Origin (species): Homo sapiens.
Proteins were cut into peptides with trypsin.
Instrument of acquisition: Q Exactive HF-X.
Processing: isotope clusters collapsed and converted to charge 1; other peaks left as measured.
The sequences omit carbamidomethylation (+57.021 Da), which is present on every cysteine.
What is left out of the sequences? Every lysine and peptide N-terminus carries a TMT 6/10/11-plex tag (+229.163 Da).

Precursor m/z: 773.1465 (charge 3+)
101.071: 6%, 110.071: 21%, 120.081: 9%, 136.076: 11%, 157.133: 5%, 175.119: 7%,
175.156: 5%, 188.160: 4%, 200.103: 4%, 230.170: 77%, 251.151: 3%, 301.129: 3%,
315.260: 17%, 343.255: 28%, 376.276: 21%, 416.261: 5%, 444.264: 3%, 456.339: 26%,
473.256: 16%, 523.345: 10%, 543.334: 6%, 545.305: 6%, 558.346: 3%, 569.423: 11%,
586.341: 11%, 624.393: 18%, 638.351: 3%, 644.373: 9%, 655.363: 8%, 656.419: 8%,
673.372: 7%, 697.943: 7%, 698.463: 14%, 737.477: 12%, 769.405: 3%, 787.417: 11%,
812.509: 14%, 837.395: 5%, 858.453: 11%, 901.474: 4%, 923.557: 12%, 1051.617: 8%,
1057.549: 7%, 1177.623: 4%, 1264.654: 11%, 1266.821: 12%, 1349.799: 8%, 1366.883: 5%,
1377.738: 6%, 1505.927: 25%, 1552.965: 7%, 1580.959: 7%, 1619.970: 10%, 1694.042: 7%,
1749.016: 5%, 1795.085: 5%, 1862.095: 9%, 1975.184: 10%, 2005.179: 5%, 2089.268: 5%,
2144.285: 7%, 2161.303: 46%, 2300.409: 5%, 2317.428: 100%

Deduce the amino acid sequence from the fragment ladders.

Neutral mass 2316.418 Da (precursor m/z 773.1465, 3+).

In the y series, reading runs from the C-terminus and begins at water plus a proton (19.018):
y1 376.276: +357.258 = K(+229.16)
y2 523.345: +147.069 = F
y3 624.393: +101.048 = T
y4 737.477: +113.084 = L/I
y5 923.557: +186.080 = W
y6 1051.617: +128.060 = Q
y8 1505.927: +454.310 = maybe K(+229.16) + P; order not shown
y9 1619.970: +114.043 = N
y10 1749.016: +129.046 = E
y11 1862.095: +113.079 = L/I
y12 1975.184: +113.089 = L/I
Last y ion to MH+: 342.24 = L/I with the terminal +229.16

The b ladder begins at 1.007 (a proton) and is read from the N-terminus:
b1 343.255: +342.248 = L/I with the terminal +229.16
b2 456.339: +113.084 = L/I
b3 569.423: +113.084 = L/I
b4 698.463: +129.040 = E
b5 812.509: +114.046 = N
b7 1266.821: +454.312 = maybe K(+229.16) + P; order not shown
b9 1580.959: +314.138 = maybe Q + W; order not shown
b10 1694.042: +113.083 = L/I
b11 1795.085: +101.043 = T
From the final b ion to the full peptide (MH+, water subtracted): 504.33 = maybe F + K(+229.16); order not shown

Together the steps give LLLEN[454.312 Da]QWLTFK, with each open stretch written as its mass. L = Leu or Ile.

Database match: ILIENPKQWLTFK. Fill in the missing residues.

PK[+229.1629] accounts for the 454.312 gap (calc. 454.311).
Total: 2316.418 Da calculated, 2316.418 Da from the precursor.

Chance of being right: 0.99
Annotated peaks: 101.071 (Imm-Q) | 120.081 (Imm-F) | 230.170 (cleaved tag) | 315.260 (a1) | 343.255 (b1) | 376.276 (y1) | 456.339 (b2) | 523.345 (y2) | 569.423 (b3) | 624.393 (y3) | 697.943 (b8(2+)) | 698.463 (b4) | 737.477 (y4) | 812.509 (b5) | 923.557 (y5) | 1051.617 (y6) | 1266.821 (b7) | 1505.927 (y8) | 1552.965 (a9) | 1580.959 (b9) | 1619.970 (y9) | 1694.042 (b10) | 1749.016 (y10) | 1795.085 (b11) | 1862.095 (y11) | 1975.184 (y12) | 2317.428 (prec)